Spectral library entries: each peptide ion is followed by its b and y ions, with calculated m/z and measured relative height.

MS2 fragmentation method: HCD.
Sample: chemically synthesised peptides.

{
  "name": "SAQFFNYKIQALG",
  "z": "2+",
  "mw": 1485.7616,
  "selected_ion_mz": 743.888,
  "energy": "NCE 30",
  "peakList": [[159.076, 47, "b2"], [189.123, 48, "y2"], [260.160, 11, "y3"], [287.135, 100, "b3"], [388.219, 8, "y4"], [434.203, 42, "b4"], [581.272, 17, "b5"], [629.398, 18, "y6"], [649.830, 10, "b11++"], [792.461, 16, "y7"], [858.378, 16, "b7"], [906.504, 28, "y8"], [986.473, 7, "b8"], [1053.573, 32, "y9"], [1099.557, 24, "b9"], [1200.641, 30, "y10"], [1227.616, 12, "b10"], [1298.653, 21, "b11"]]
}

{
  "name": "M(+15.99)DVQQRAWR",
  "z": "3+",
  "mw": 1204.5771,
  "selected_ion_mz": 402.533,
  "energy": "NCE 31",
  "peakList": [[175.119, 28, "y1"], [263.070, 6, "b2"], [294.672, 10, "y4++"], [358.701, 31, "y5++"], [361.198, 11, "y2"], [362.138, 4, "b3"], [422.730, 100, "y6++"], [432.235, 19, "y3"], [472.265, 71, "y7++"], [529.778, 62, "y8++"]]
}

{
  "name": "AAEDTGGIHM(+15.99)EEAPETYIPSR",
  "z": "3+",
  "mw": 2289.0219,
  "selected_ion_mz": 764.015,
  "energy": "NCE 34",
  "peakList": [[143.081, 49, "b2"], [175.119, 16, "y1"], [262.151, 2, "y2"], [272.124, 8, "b3"], [359.204, 86, "y3"], [387.151, 4, "b4"], [472.288, 30, "y4"], [481.751, 18, "y8++"], [488.199, 2, "b5"], [635.351, 36, "y5"], [713.301, 2, "b14++"], [715.326, 1, "b8"], [736.399, 69, "y6"], [788.359, 13, "y13++"], [852.385, 6, "b9"], [865.441, 33, "y7"], [901.923, 5, "y16++"], [952.446, 7, "y17++"], [962.494, 100, "y8"], [1009.960, 5, "y18++"], [1033.531, 32, "y9"], [1074.481, 7, "y19++"], [1128.463, 4, "b11"], [1162.574, 12, "y10"], [1257.505, 11, "b12"], [1291.616, 19, "y11"], [1328.542, 13, "b13"], [1438.652, 6, "y12"]]
}